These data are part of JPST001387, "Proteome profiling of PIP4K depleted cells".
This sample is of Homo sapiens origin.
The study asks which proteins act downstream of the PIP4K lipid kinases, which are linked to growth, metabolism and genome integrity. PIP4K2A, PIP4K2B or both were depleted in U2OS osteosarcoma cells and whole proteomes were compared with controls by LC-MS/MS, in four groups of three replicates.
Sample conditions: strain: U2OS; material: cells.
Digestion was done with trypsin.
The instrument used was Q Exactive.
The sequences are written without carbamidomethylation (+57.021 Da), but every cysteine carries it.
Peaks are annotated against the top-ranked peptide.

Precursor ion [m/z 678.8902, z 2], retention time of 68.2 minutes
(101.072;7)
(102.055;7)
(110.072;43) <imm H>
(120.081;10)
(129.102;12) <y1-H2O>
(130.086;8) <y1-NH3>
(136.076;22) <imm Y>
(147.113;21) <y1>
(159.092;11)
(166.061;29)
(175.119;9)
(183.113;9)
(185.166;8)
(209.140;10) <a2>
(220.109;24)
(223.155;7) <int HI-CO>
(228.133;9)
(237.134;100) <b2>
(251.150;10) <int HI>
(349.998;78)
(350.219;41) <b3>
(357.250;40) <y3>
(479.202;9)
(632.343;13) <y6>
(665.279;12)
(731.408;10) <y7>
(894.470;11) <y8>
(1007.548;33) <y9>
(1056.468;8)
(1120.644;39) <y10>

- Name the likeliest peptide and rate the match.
  VHILYVGSMPLK
ID confidence: 0.99

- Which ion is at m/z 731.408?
  The ion at m/z 731.408 is y7, corresponding to the last 7 residues (VGSMPLK), charge 1+.

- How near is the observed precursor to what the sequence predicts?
  The computed m/z is 678.8890; the error is therefore +1.7 ppm.

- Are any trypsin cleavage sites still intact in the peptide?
  It has none.

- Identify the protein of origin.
  Exosome complex component CSL4 (EXOSC1, Q9Y3B2), residues 85 to 96.